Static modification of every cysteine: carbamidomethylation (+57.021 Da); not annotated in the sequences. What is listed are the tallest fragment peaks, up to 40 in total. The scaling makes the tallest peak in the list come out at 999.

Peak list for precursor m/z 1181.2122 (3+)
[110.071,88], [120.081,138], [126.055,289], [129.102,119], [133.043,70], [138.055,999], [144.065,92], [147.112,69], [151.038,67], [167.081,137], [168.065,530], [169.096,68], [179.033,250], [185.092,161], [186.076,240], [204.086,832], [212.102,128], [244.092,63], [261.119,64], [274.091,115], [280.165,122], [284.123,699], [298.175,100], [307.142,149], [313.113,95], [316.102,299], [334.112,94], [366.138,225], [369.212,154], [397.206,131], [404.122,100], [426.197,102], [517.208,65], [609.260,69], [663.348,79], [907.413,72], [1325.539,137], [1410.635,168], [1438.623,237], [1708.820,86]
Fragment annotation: nothing assigned
Match: unassigned

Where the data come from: The origin of the sample is Rattus norvegicus. Recorded for this sample: method: nanoLC-MS/MS, data-dependent acquisition, label-free. Protease for the digest: trypsin.